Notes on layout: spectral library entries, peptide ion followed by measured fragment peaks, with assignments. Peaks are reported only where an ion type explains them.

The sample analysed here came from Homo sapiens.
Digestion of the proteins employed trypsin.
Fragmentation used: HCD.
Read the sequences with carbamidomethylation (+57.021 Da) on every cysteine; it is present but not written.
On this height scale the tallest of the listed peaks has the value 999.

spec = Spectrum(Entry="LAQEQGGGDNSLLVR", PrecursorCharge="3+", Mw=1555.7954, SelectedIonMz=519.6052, mass=[157.134, 175.119, 185.129, 230.077, 257.161, 274.188, 287.100, 313.188, 387.272, 442.230, 500.356, 570.291, 587.389, 701.435, 816.457, 856.449, 873.486, 930.507, 987.524, 1039.449], ab=[174, 388, 169, 66, 60, 291, 82, 154, 999, 120, 543, 59, 401, 216, 59, 57, 80, 61, 106, 54], ion=["a2", "y1", "b2", "int GGD", "y2-NH3", "y2", "int GDN", "b3", "y3", "b4", "y4", "b5", "y5", "y6", "y7", "y8-NH3", "y8", "y9", "y10", "b11-H2O"])
Chance of being right: 0.99